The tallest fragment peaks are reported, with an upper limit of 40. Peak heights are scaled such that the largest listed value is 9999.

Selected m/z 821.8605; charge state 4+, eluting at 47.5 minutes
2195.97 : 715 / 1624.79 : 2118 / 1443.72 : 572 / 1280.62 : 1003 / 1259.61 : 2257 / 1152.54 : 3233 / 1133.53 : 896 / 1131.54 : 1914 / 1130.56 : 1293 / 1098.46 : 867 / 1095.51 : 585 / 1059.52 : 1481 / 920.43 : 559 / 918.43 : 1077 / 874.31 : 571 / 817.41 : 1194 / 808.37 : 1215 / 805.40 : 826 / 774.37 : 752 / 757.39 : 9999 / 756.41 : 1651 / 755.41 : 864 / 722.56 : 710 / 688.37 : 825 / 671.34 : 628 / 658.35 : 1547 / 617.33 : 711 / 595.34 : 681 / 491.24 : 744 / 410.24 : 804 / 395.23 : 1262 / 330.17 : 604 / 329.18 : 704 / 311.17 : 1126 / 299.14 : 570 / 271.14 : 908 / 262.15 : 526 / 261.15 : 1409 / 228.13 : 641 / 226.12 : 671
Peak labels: y2 (261.15), y4 (491.24), y7 (808.37), y10 (1095.51), y11 (1152.54), y12 (1280.62), y20 (2195.97), b8 (874.31)
Proposed peptide: TPNSEDDDSKGEEDEDQLKGSTVESTTENK
Reliability: 0.90
Molecular formula: C129H206N36O64 | Monoisotopic mass: 3283.3972 Da | Precursor error: +4.8 ppm | Explained intensity: 19% | Backbone bonds with an ion: 8 of 29 | Residues the ladder does not order: T1-D8, S9-K10, G11-L18, S21-V23, E24-T26, T27-E28, N29-K30

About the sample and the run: This one is from Schistosoma mansoni. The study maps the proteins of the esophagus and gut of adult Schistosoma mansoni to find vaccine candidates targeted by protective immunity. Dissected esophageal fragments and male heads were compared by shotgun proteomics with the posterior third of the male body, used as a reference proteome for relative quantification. Recorded for this sample: material: male head; time: adult, 45 days after mouse infection; sex: male. Digestion: trypsin.